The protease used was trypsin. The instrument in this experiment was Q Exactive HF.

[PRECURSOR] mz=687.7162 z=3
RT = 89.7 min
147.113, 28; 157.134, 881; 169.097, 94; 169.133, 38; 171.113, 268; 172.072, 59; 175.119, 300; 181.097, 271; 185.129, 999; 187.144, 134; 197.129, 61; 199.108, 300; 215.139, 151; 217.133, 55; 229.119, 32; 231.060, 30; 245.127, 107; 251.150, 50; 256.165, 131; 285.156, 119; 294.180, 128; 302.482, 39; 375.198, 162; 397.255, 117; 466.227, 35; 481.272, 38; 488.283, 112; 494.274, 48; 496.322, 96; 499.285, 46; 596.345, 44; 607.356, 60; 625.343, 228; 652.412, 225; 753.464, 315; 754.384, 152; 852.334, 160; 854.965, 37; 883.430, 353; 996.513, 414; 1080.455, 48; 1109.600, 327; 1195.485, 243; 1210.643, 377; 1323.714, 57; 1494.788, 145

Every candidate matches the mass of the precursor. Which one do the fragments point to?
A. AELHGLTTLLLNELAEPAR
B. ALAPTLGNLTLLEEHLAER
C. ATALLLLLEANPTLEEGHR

Choose B, ALAPTLGNLTLLEEHLAER. Tally of matched b and y ions: 1 for A, 14 for B and 1 for C.

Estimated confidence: 0.99
Peak labels: 185.129: b2 | 157.134: a2 | 996.513: y8 | 1210.643: y10 | 883.430: y7 | 1109.600: y9 | 199.108: int PT | 175.119: y1 | 181.097: int PT-18 | 171.113: int LG | 625.343: y5 | 375.198: y3 | 754.384: y6 | 215.139: int TL | 1494.788: y13 | 187.144: int TL-28 | 256.165: b3 | 285.156: int LGN | 488.283: y4 | 169.097: int AP | 197.129: int TL-18 | 172.072: int GN | 1323.714: y11 | 251.150: int HL | 854.965: y15(2+)